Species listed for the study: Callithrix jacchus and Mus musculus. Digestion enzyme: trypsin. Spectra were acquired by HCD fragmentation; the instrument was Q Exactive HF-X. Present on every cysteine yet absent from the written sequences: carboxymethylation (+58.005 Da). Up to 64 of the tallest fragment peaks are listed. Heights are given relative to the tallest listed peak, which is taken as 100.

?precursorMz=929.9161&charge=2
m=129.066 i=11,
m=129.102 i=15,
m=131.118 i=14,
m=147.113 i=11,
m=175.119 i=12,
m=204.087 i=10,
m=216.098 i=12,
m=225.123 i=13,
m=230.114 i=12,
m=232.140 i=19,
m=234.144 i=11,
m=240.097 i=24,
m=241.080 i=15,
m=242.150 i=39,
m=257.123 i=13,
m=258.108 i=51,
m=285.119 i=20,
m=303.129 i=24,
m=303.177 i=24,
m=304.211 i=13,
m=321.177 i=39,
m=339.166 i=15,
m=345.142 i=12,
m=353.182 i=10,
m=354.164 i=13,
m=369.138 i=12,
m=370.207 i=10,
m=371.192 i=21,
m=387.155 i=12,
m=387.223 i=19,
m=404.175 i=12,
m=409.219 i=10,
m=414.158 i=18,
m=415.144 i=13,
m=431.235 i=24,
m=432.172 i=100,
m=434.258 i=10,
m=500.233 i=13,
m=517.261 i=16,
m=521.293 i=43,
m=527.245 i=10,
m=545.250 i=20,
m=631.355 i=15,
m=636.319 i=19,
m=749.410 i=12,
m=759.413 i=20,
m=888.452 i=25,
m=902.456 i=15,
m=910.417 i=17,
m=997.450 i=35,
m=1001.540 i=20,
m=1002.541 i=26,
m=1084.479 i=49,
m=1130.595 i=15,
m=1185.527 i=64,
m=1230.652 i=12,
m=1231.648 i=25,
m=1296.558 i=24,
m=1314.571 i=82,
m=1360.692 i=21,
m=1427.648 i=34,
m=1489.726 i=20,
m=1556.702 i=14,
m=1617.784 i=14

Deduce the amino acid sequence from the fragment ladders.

The uncharged mass of the precursor at m/z 929.9161 (2+) is 1857.818 Da.

Take water plus a proton (19.018) as the start and read the y series from the C-terminus:
y1 147.113: +128.095 = K
y2 234.144: +87.031 = S
y3 321.177: +87.033 = S
y4 434.258: +113.081 = L/I
y5 521.293: +87.035 = S
y6 636.319: +115.026 = D
y7 749.410: +113.091 = L/I
y8 910.417: +161.007 = C(+58.01)
y9 997.450: +87.033 = S
y10 1084.479: +87.029 = S
y11 1185.527: +101.048 = T
y12 1314.571: +129.044 = E
y13 1427.648: +113.077 = L/I
y14 1556.702: +129.054 = E
How far from the last y ion to MH+? 302.12 = residues not identified by this step

b series from the N-terminal end, starting value H+ (1.007):
b ion 303.129: +302.122 = residues not identified by this step
b ion 432.172: +129.043 = E
b ion 545.250: +113.078 = L/I

Partial sequence: (302.122 Da)ELETSSCLDSLSSK. Any L could be I.

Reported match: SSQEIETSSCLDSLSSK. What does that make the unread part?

The gap of 302.122 is SSQ, calculated 302.123.
Whole peptide: calculated 1857.815 Da, measured 1857.818.

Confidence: 99%
Labelled peaks: {"y1": 147.11, "y2": 234.14, "y3": 321.18, "y4": 434.26, "y5": 521.29, "y6": 636.32, "y7": 749.41, "y8": 910.42, "y9": 997.45, "y10": 1084.48, "y11": 1185.53, "y12": 1314.57, "y13": 1427.65, "y14": 1556.70, "b3": 303.13, "b4": 432.17, "b5": 545.25, "y1-H2O": 129.10, "y12-H2O": 1296.56, "b3-H2O": 285.12, "b4-H2O": 414.16, "b4-NH3": 415.14, "b5-H2O": 527.25, "a4": 404.18, "a5": 517.26, "int(SQ)": 216.10, "int(QE-CO)": 230.11, "int(QE-H2O)": 240.10, "int(QE)": 258.11, "int(SQE)": 345.14, "int(QEI-H2O)": 353.18, "int(QEI)": 371.19, "int(QEIE)": 500.23}
Likely co-fragmented peptide: LQQEETQLEQSIQAGR (2+), giving y1 175.12, y2 232.14, b2 242.15, y3 303.18, b3 370.21, y4 431.24, y6 631.36, y7 759.41, y8 888.45, y9 1001.54